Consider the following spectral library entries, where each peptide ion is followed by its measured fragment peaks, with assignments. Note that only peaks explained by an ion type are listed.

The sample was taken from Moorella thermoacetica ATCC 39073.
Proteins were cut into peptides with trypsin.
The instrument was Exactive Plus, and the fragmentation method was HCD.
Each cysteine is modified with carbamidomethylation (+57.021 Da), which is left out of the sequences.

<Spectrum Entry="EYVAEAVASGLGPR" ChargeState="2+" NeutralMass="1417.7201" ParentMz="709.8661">
<peak_mz>102.055 136.076 143.118 158.092 171.113 175.119 201.087 265.118 272.125 275.103 293.113 300.155 329.193 374.171 392.181 445.209 499.298 586.334 657.370 756.437 827.473 956.517 1027.554 1126.625</peak_mz>
<relInt>152 728 194 165 228 784 277 876 192 211 895 161 216 440 254 161 231 383 935 750 891 608 999 274</relInt>
<ion>"a1" "imm. Y" "int. VA-CO" "y1-NH3" "int. VA" "y1" "int. AE" "a2" "int. AEA" "b2-H2O" "b2" "int. VAE" "y3" "b3-H2O" "b3" "b4-H2O" "y5" "y6" "y7" "y8" "y9" "y10" "y11" "y12"</ion>
</Spectrum>
Conf.: 0.99

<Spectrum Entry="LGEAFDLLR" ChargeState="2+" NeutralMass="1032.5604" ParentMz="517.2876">
<peak_mz>84.045 86.097 102.055 120.081 143.118 159.076 171.113 173.092 175.119 183.076 187.071 201.087 229.117 258.108 271.175 272.159 288.202 300.155 334.139 371.192 401.286 663.381 734.418 845.448 863.460 902.464 920.482</peak_mz>
<relInt>41 999 138 145 105 25 255 16 172 23 63 44 18 77 20 18 50 92 17 18 157 201 229 15 96 20 286</relInt>
<ion>"imm. E-H2O" "imm. L/I" "imm. E" "imm. F" "a2" "int. GE-CO" "b2" "int. EA-CO" "y1" "int. EA-H2O" "int. GE" "int. EA" "int. DL" "int. GEA" "y2-NH3" "a3" "y2" "b3" "int. AFD" "b4" "y3" "y5" "y6" "y7-H2O" "y7" "y8-H2O" "y8"</ion>
</Spectrum>
Conf.: 0.99

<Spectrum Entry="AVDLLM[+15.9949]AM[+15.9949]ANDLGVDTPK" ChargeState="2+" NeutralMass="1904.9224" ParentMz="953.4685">
<peak_mz>143.117 171.112 201.123 219.079 229.118 244.165 286.139 342.201 345.212 371.228 399.223 442.228 460.239 484.314 489.237 512.307 559.307 616.329 659.342 729.412 844.439 958.480 1029.518 1112.555 1176.553 1183.592 1247.590 1330.627 1394.625 1443.711</peak_mz>
<relInt>137 172 164 100 127 433 999 189 246 275 399 85 203 82 87 151 80 320 80 260 133 214 362 156 235 276 370 307 213 95</relInt>
<ion>"a2" "b2" "int. DL-CO" "int. M[+15.9949]A" "int. DL" "y2" "b3" "int. DLL" "y3" "a4" "b4" "y4-H2O" "y4" "a5" "int. DLLM[+15.9949]" "b5" "y5" "y6" "b6" "y7" "y8" "y9" "y10" "y11-CH4SO" "y11" "y12-CH4SO" "y12" "y13-CH4SO" "y13" "y14-CH4SO"</ion>
</Spectrum>
Conf.: 0.99

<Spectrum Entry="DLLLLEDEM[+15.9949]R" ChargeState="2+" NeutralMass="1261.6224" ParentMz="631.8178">
<peak_mz>102.055 175.119 199.180 201.123 215.139 227.175 229.118 243.133 258.156 322.154 342.202 387.198 451.196 455.287 502.225 566.223 695.265 744.350 808.349 857.435 921.433 970.519 1034.513</peak_mz>
<relInt>54 258 221 750 70 154 999 55 66 57 559 82 91 89 82 118 267 410 406 331 241 83 61</relInt>
<ion>"imm. E" "y1" "int. LL-CO" "a2" "int. LE-CO" "int. LL" "b2" "int. LE" "y2-CH4SO" "y2" "b3" "y3-CH4SO" "y3" "b4" "y4-CH4SO" "y4" "y5" "y6-CH4SO" "y6" "y7-CH4SO" "y7" "y8-CH4SO" "y8"</ion>
</Spectrum>
Conf.: 0.99